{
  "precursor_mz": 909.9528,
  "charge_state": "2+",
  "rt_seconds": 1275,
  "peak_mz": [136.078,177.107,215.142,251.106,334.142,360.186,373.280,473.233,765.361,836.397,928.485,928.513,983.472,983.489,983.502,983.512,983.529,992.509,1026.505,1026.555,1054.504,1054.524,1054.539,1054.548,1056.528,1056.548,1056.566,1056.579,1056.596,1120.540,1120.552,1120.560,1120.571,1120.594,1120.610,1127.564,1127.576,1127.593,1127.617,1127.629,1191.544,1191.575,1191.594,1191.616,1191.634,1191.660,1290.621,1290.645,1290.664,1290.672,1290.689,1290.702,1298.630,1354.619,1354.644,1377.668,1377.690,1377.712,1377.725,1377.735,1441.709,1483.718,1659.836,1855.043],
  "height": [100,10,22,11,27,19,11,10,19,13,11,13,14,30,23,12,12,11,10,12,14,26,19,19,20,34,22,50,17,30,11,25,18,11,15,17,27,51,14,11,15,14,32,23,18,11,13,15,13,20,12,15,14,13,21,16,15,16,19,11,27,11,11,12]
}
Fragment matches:
ion	m/z
y7	765.361
y8	836.397
y9	992.509
y11	1120.560
y12	1191.594
y13	1354.644
y14	1441.709
b2	215.142
b9	983.489
b10	1054.539
b12	1298.630
b14	1483.718
y11-CH4SO	1056.566
y13-CH4SO	1290.664
y14-CH4SO	1377.690
b3-H2O	360.186
imm. Y	136.078
Proposed sequence: ITYSYAGARAPM[Oxidation]GQGFL (confidence 0.99)
PTMs: oxidation on M12
Elemental formula: C82H123N21O24S
Calculated mass: 1817.8771 Da
Precursor error: +7.7 ppm
Share of listed intensity explained: 34%
Bonds covered: 10 of 16
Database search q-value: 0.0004
Source protein: Low-density lipoprotein receptor-related protein 10 (LRP10, Q7Z4F1)
Position in protein: 114-130
Organism: Homo sapiens
Measured neutral mass: 1817.891 Da
Order not shown by the fragments: I1-T2, G7-A8, P11-M12, G13-Q14, G15-L17

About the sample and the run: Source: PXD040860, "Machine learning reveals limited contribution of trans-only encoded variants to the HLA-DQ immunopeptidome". Taxon: Homo sapiens. Sample details: run type: fraction series; strain: IHW09090; material: HLA-homozygous B lymphoblastoid cells; medium: RPMI with 15% fetal bovine serum and sodium pyruvate; extract: HLA-DQ-bound peptides (SPVL3 antibody affinity eluate); fraction: RP-HPLC fraction 23. Data were acquired on peptides that had not been treated with a protease. MS instrument: TripleTOF 5600.